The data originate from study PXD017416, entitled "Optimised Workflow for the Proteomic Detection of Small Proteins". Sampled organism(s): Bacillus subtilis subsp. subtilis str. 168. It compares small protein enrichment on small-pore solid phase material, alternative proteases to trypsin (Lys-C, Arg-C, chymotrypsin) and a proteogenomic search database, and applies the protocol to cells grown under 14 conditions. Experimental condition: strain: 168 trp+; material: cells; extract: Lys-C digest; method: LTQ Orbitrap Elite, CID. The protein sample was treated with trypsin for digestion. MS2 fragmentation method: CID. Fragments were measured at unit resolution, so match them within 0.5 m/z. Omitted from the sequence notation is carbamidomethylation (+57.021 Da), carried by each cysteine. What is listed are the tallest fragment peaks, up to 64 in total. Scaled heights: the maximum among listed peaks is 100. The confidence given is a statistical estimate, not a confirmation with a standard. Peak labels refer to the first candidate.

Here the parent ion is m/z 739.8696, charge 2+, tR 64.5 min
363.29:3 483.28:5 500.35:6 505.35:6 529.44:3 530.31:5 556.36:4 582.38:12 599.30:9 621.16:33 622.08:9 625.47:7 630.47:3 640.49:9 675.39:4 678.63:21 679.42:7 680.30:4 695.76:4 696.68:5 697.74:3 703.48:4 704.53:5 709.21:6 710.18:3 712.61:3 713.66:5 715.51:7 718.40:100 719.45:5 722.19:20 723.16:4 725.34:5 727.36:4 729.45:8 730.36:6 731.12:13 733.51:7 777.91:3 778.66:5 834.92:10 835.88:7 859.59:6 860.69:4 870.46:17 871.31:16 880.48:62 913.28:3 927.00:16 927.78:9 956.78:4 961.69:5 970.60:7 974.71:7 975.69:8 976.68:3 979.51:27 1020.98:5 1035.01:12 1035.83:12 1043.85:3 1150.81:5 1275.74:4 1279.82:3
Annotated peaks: 718.40 a6 | 880.48 y8 | 979.51 y9 | 731.12 prec-H2O(2+) | 582.38 b5-NH3 | 599.30 b5 | 640.49 y11(2+) | 729.45 b6-NH3 | 733.51 y7 | 715.51 y7-H2O | 974.71 b8 | 505.35 y5 | 500.35 b4 | 483.28 b4-NH3 | 1275.74 b11 | 1279.82 y11
Best hit: AQEK[+43.0058]VFPMTAEGK
Est. probability: 85%
Next best: another sequence or form (prob. 15%)
PTMs: carbamylation on K4
Mass error: +0.8 ppm
Intensity explained: 45%
Protein match: Transcription elongation factor GreA (greA, P80240)
Organism: Bacillus subtilis
Stretches of unproven order: A1-Q2, E3-K4, P7-M8, T9-E11, G12-K13